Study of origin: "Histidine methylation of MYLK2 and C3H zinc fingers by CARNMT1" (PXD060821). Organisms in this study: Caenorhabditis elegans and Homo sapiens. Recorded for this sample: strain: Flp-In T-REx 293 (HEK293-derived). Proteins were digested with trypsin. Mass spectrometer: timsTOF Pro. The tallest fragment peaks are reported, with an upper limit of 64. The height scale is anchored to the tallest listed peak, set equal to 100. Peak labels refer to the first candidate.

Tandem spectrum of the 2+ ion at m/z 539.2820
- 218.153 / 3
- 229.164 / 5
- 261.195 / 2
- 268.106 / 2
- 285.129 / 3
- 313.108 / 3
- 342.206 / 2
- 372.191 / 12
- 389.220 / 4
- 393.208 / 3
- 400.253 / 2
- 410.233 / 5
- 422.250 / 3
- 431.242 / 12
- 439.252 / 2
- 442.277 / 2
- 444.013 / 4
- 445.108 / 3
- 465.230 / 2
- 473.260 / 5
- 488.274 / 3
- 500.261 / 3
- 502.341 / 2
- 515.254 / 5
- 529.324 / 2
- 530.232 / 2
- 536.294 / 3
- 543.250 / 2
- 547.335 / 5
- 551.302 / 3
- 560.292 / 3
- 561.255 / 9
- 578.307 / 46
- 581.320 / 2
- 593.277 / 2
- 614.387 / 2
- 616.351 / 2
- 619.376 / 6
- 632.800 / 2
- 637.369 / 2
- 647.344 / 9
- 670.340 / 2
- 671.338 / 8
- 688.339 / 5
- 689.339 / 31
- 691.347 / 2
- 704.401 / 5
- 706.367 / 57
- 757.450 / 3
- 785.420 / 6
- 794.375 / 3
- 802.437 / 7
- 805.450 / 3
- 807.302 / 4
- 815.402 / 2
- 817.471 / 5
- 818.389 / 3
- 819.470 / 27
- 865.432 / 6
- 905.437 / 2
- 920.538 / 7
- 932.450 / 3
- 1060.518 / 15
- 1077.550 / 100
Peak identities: 431.242 (y3 +FHK); 578.307 (y4 +F); 706.367 (y5 +Q); 410.233 (y6++ +L); 372.191 (b3 +[Gln->pyro-Glu]-QFL); 794.375 (b6 +QFF); 689.339 (y5-NH3); 802.437 (y6-NH3); 1077.550 (prec); 389.220 (internal FLQ)
Proposed peptides:
1. [Gln->pyro-Glu]-QFLQFFHK: high
Modifications: cyclisation to pyroglutamate on the N-terminus
Formula: C55H72N12O11
Theoretical neutral mass: 1076.5444 Da
Mass error: +4.7 ppm
Bond coverage: 5 of 7
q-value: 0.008
Source protein: Calcium uniporter regulatory subunit MCUb, mitochondrial (MCUB, Q9NWR8)
Location: 283-290
Organism: Homo sapiens
Neutral mass: 1076.549 Da